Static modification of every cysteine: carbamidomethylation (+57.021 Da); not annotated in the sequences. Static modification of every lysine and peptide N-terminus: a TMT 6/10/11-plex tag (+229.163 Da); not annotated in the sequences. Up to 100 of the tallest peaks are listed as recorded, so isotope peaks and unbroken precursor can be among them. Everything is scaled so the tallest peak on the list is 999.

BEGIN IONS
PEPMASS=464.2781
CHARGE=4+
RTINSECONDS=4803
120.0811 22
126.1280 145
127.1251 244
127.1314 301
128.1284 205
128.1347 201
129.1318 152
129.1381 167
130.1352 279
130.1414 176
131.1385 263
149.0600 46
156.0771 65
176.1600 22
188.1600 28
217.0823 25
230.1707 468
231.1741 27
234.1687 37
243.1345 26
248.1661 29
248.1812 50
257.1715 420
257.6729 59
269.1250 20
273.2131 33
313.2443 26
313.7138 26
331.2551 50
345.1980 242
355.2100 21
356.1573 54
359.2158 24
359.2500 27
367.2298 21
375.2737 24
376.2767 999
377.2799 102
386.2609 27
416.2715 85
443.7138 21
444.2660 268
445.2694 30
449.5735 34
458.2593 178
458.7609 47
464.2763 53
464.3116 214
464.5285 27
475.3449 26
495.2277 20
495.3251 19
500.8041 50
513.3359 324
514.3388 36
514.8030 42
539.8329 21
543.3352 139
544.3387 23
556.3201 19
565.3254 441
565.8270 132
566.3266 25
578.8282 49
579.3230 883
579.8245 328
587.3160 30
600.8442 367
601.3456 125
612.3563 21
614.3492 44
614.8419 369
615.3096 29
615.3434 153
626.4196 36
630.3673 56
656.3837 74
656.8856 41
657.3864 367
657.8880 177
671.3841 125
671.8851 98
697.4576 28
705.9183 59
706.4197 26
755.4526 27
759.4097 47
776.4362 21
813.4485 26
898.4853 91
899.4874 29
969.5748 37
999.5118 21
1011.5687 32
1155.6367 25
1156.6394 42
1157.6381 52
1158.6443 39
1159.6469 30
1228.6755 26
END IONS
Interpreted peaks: 126.1280 reporter; 127.1251 reporter; 127.1314 reporter; 128.1284 reporter; 128.1347 reporter; 129.1318 reporter; 129.1381 reporter; 130.1352 reporter; 130.1414 reporter; 131.1385 reporter; 217.0823 int SE; 230.1707 intact tag; 231.1741 intact tag isotope; 243.1345 int LE; 257.1715 y2²⁺; 257.6729 y2²⁺ isotope; 313.7138 y3²⁺; 345.1980 b1; 359.2500 y1-NH3; 376.2767 y1; 377.2799 y1 isotope; 416.2715 a2; 444.2660 b2; 445.2694 b2 isotope; 458.2593 b6²⁺; 458.7609 b6²⁺ isotope; 464.2763 prec⁴⁺; 464.5285 prec⁴⁺ isotope; 495.3251 y2-H2O; 513.3359 y2; 514.3388 y2 isotope; 514.8030 b7²⁺; 539.8329 y7-NH3²⁺; 543.3352 b3; 544.3387 b3 isotope; 579.3230 b8²⁺; 579.8245 b8²⁺ isotope; 612.3563 b4-H2O; 614.8419 b9²⁺; 615.3434 b9²⁺ isotope; 626.4196 y3; 630.3673 b4; 656.3837 y9²⁺; 656.8856 y9²⁺ isotope; 671.3841 b10²⁺; 671.8851 b10²⁺ isotope; 697.4576 y4; 705.9183 y10²⁺; 706.4197 y10²⁺ isotope; 755.4526 y11²⁺; 759.4097 b5; 898.4853 b6-NH3; 899.4874 b6-NH3 isotope; 1011.5687 b7-NH3; 1157.6381 b8; 1158.6443 b8 isotope; 1159.6469 b8 2nd isotope; 1228.6755 b9
Matches:
- DVVSERLEALHK, 99%
PTMs: only the fixed ones
Molecular formula: C76[13C]8H142N20[15N]2O24
Share of listed intensity explained: 74%
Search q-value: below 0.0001
Organism: Mus musculus
Neutral mass: 1853.083 Da

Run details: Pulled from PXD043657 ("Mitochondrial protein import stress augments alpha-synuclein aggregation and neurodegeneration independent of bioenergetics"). Sample source (organism): Mus musculus. Experimental condition: material: spinal cord, Triton X-100 insoluble fraction; extract: 0.5% Triton X-100 insoluble fraction. Enzyme: trypsin. Spectrometer: Orbitrap Fusion Lumos.